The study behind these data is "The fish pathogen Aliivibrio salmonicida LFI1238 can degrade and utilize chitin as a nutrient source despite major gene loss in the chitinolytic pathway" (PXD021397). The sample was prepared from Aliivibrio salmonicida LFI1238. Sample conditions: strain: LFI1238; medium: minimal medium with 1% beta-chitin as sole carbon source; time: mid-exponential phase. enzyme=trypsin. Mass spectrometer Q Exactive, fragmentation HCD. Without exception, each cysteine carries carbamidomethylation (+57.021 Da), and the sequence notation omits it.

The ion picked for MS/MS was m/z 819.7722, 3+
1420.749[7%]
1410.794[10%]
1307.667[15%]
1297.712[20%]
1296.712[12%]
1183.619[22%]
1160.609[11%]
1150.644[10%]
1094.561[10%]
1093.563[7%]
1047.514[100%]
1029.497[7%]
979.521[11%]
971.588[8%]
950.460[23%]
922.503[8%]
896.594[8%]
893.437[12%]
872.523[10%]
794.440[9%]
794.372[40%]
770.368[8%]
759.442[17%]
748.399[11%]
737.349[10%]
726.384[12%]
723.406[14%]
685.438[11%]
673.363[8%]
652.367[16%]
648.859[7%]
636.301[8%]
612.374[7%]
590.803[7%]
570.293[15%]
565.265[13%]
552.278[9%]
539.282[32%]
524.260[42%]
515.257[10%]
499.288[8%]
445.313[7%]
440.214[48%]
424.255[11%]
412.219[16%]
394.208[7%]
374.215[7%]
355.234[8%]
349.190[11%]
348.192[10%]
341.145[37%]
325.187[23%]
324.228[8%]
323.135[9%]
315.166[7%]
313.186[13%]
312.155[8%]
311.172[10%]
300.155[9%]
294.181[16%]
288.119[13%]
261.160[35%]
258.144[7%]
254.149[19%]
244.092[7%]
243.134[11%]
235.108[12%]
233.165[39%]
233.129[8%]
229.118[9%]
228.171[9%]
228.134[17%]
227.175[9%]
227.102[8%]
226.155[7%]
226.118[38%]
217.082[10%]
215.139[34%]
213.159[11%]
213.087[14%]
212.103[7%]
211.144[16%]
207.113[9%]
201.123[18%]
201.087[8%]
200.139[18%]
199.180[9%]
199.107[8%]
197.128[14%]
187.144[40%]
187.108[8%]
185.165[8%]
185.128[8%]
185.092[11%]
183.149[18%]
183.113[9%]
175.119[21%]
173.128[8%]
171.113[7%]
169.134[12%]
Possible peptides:
1. DPQVVLAADKLFLPGVGTASEAMK [98%]
Precursor mass error: -1.5 ppm; Backbone bonds with an ion: 18 of 23; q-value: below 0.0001; Protein: Imidazole glycerol phosphate synthase subunit HisH (hisH, B6EJ91); Residues whose order the peaks leave open: D1-P2, D9-K10, S20-E21, A22-K24
Assignments: 185.092: a2, 213.087: b2, 254.149: int. PGV, 258.144: int. VGT, 288.119: int. ASE, 311.172: int. PGVG, 315.166: int. ADK, 323.135: b3-H2O, 325.187: int. PQV, 341.145: b3, 349.190: y3, 355.234: int. VLAA, 412.219: a4, 424.255: int. PQVV, 440.214: b4, 515.257: y11-H2O^2, 524.260: y11^2, 539.282: b5, 565.265: y5, 636.301: y6, 652.367: b6, 723.406: b7, 737.349: y7, 794.372: y8, 794.440: b8, 893.437: y9, 950.460: y10, 1029.497: y11-H2O, 1047.514: y11, 1150.644: b11, 1297.712: b12, 1307.667: y13, 1410.794: b13, 1420.749: y14